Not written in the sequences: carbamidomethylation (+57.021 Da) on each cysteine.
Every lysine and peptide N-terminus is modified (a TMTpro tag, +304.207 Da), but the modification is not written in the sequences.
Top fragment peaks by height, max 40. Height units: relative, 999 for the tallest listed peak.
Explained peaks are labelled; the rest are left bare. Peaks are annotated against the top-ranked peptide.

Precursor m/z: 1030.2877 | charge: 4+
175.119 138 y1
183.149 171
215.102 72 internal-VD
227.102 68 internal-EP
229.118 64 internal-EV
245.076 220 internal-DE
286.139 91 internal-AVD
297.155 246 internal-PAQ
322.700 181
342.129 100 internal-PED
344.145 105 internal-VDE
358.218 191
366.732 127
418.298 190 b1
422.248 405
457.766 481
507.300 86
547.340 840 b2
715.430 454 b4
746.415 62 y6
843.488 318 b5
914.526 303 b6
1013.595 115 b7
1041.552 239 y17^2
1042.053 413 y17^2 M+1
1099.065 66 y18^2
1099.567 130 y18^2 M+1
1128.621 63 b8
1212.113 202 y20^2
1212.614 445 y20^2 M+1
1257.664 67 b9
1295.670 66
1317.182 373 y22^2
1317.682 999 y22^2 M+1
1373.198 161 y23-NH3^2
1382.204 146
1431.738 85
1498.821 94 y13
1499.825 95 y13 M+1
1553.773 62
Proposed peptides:
1. IEPAQAVDEVEPLPEDYYTRPVNLTEVTTLQQR (confidence 0.90)
PTMs: only the fixed ones
Formula: C176[13C]7H290N44[15N]2O61
Monoisotopic mass: 4117.1180 Da
Backbone bonds with an ion: 15 of 32
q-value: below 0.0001
Order not fixed by the main ion series: P3-A4, V10-E11, P12-L13, P14-E15, Y17-R20, P21-V27, T28-Q32

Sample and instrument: Taxonomy: Homo sapiens. Digestion: trypsin. Tandem mass spectra were obtained on Orbitrap Exploris 480 by means of HCD fragmentation.